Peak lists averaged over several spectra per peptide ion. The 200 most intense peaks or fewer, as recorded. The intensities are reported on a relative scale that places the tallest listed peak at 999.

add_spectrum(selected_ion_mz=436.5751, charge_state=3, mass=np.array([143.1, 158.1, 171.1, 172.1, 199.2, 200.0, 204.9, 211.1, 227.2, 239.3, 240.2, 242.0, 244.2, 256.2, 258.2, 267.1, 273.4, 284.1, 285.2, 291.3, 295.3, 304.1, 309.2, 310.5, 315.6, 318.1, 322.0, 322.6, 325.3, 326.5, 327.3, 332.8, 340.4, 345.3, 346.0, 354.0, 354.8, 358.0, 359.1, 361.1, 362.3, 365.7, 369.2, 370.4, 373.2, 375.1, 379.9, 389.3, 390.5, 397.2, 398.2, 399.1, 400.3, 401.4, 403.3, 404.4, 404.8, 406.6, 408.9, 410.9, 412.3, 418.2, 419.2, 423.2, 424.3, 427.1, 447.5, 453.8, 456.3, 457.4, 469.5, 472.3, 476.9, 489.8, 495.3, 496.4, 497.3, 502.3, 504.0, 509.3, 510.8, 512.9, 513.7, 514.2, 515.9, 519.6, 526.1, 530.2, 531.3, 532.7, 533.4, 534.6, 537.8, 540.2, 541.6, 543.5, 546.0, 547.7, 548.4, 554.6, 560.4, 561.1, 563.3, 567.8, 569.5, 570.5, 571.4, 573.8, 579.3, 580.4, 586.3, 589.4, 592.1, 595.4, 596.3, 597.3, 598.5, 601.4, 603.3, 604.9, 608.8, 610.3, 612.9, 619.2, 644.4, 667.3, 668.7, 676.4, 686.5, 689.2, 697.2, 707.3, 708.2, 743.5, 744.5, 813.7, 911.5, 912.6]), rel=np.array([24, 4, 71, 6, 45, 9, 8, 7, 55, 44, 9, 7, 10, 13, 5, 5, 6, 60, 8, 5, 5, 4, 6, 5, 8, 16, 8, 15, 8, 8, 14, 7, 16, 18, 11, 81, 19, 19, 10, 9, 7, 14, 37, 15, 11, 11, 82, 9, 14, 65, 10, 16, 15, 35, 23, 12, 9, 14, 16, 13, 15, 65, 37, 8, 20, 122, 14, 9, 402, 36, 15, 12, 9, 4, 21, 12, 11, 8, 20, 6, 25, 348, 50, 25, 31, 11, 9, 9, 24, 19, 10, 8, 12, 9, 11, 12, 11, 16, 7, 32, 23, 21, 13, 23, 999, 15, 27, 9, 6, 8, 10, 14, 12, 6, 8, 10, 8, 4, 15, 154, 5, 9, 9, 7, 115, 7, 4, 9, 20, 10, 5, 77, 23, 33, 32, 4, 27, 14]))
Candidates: {"VALIGFPDHPNK": "99%"}
Calculated monoisotopic mass: 1306.7034 Da; Source protein: Pyruvyl transferase 1 (pvg1, Q9UT27); Location: 93-104
Ions assigned: 495.3 (y4); 707.3 (y6); 354.0 (y6²⁺); 911.5 (y8); 456.3 (y8²⁺); 512.9 (y9²⁺); 569.5 (y10²⁺); 379.9 (y10³⁺); 604.9 (y11²⁺); 171.1 (b2); 284.1 (b3); 397.2 (b4); 143.1 (a2); 398.2 (b4 isotope); 708.2 (y6 isotope); 912.6 (y8 isotope)

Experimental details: The analysed material came from Schizosaccharomyces pombe. Fragmentation was done with CID. Fragments were measured at unit resolution, so match them within 0.5 m/z.